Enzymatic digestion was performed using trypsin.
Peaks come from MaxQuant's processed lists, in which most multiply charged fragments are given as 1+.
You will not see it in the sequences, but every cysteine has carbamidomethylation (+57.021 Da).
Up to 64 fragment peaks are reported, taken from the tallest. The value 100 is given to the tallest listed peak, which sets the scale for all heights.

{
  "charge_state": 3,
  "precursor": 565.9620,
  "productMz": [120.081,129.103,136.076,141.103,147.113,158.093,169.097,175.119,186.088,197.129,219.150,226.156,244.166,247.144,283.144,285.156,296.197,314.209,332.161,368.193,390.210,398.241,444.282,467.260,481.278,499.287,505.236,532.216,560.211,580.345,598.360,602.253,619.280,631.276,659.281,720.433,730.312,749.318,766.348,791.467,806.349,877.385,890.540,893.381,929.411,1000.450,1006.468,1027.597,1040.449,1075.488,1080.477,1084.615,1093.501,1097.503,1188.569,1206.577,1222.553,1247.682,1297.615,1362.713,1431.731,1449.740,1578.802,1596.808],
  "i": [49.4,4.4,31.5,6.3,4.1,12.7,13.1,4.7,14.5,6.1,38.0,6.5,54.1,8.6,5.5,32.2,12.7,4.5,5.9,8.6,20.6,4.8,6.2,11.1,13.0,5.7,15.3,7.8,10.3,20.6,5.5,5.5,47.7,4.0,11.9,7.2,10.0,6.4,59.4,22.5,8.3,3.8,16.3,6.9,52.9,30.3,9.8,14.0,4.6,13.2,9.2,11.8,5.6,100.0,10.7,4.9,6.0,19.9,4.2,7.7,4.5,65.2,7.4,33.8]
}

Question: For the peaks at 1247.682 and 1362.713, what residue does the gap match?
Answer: The peaks are 115.031 apart, matching aspartate (D) with residue mass 115.027.

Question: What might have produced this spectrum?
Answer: VFSDYGHVAYISLPK - firm

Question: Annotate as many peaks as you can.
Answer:
147.11: y1+
244.17: y2+
444.28: y4+
720.43: y6+
791.47: y7+
890.54: y8+
1027.60: y9+
1084.62: y10+
1247.68: y11+
1362.71: y12+
1449.74: y13+
1596.81: y14+
247.14: b2+
806.35: b7+
129.10: y1-H2O+
226.16: y2-H2O+
1431.73: y13-H2O+
1578.80: y14-H2O+
219.15: a2+
296.20: int ISL-H2O
314.21: int ISL
120.08: imm. F
136.08: imm. Y

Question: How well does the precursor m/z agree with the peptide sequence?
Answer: By calculation the m/z is 565.9629, which means an error of -1.6 ppm.

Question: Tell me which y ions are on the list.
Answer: y1, y2, y4, y6, y7, y8, y9, y10, y11, y12, y13 and y14.

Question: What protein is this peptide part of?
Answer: La-related protein 7 (SFRICE_011495, A0A2H1VCF0, Spodoptera frugiperda), residues 137 to 151 (shared; other genes: 2).

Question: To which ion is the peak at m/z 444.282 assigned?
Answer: Ion: y4+. m/z: 444.282. Corresponds to the last 4 residues (SLPK), charge 1+.